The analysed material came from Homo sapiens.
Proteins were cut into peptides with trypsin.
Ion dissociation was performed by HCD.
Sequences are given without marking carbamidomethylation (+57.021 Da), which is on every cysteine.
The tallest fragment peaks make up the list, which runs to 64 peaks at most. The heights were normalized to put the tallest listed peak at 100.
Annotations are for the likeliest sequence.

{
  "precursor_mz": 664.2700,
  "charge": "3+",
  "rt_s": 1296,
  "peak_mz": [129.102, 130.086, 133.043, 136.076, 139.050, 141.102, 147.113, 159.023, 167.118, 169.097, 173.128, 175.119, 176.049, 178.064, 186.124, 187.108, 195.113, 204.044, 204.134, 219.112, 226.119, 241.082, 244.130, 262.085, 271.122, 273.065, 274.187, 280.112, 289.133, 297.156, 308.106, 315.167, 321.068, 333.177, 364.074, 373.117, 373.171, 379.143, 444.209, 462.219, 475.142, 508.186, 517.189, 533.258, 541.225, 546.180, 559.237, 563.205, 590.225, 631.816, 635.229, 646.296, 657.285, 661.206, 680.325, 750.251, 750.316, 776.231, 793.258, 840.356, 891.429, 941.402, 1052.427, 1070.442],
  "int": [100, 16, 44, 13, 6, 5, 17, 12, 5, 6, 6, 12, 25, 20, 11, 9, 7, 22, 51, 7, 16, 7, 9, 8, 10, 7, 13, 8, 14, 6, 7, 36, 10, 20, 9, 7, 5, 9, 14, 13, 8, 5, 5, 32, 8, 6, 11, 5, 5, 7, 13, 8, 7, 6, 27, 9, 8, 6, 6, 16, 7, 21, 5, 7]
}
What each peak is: 147.113: y1 | 204.134: y2 | 333.177: y3 | 462.219: y4 | 533.258: y5 | 680.325: y6 | 840.356: y7 | 941.402: y8 | 1070.442: y9 | 657.285: y11²⁺ | 750.316: y13²⁺ | 204.044: b1 | 364.074: b2 | 563.205: b4 | 793.258: b6 | 129.102: y1-H2O | 130.086: y1-NH3 | 186.124: y2-H2O | 187.108: y2-NH3 | 315.167: y3-H2O | 444.209: y4-H2O | 1052.427: y9-H2O | 475.142: b3-NH3 | 546.180: b4-NH3 | 661.206: b5-NH3 | 776.231: b6-NH3 | 517.189: b8-NH3²⁺ | 176.049: a1 | 219.112: internal FA | 244.130: internal DK | 262.085: internal TC | 280.112: internal CF-CO | 289.133: internal CK | 308.106: internal CF | 373.171: internal DKE | 379.143: internal CFA | 508.186: internal CFAE | 133.043: imm C(cam)
Candidate peptides: {"[+43.0058]-CCKADDKETCFAEEGK": 0.99}
Modifications: carbamylation on the N-terminus
Elemental formula: C78H123N23O32S3
Precursor mass error: +0.8 ppm
Matched intensity: 73%
Bond coverage: 15 of 15
Organism: Homo sapiens